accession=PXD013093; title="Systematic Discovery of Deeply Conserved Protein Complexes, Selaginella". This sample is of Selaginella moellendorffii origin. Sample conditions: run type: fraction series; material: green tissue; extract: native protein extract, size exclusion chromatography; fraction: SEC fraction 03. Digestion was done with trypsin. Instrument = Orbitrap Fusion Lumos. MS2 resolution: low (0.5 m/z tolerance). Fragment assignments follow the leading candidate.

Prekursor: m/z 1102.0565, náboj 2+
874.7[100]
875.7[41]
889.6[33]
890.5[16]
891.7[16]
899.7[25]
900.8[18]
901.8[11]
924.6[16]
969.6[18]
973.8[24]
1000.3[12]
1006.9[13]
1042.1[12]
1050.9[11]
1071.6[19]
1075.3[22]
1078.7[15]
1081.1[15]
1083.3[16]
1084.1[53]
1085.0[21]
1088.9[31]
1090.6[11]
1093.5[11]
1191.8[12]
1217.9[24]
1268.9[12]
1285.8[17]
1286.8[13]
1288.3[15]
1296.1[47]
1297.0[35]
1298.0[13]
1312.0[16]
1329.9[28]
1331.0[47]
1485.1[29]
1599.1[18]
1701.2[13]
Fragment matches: 874.7 -> y7; 1331.0 -> y11; 875.7 -> y7 M+1; 1088.9 -> y9; 1485.1 -> y13; 1329.9 -> b14; 973.8 -> y8; 1217.9 -> y10; 1599.1 -> y15; 1312.0 -> b14-H2O; 1093.5 -> precursor-H2O++
Shortlist:
* VSAVFTGGPGLEDVPGIW[+31.9898]VDR | outside chance
Neutral mass: 2202.098 Da